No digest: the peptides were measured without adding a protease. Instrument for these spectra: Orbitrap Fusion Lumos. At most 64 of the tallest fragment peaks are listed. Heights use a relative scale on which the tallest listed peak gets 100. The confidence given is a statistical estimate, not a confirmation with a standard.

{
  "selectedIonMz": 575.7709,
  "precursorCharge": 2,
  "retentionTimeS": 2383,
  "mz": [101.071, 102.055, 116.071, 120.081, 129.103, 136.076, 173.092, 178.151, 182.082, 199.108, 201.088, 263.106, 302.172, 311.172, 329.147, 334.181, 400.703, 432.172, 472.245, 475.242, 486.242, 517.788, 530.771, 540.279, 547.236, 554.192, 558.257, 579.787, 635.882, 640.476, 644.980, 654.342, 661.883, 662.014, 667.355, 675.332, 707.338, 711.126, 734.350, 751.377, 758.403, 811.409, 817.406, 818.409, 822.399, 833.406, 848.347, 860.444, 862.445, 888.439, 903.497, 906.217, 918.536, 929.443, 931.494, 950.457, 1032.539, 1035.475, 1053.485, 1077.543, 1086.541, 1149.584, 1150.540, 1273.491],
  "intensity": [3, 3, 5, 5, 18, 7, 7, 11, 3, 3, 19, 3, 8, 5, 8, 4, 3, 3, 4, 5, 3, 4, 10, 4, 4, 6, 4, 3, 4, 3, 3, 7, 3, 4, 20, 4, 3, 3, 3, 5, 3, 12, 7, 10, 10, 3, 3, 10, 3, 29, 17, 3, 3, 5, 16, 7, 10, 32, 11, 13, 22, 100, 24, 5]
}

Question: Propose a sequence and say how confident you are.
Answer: AEQFKFHM(+15.99)P, very strong, 99%

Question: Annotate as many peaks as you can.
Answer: 101.071 immonium Q | 102.055 immonium E | 116.071 y1 | 120.081 immonium F | 173.092 a2 | 199.108 y2-CH4SO | 201.088 b2 | 263.106 y2 | 329.147 b3 | 432.172 FHM(+15.99) internal | 547.236 y4 | 675.332 y5 | 734.350 b6-NH3 | 751.377 b6 | 758.403 y6-CH4SO | 822.399 y6 | 860.444 a7 | 888.439 b7 | 950.457 y7 | 1035.475 b8 | 1150.540 prec

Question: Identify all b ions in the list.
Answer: b2, b3, b6, b7 and b8.

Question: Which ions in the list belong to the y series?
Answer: y1, y2, y4, y5, y6 and y7.

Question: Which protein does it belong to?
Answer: Spindle and kinetochore-associated protein 2 (SKA2, Q8WVK7), residues 111 to 119.

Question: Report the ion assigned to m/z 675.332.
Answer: Peak m/z 675.332 -> y5: the last 5 residues (KFHMP), charge 1+.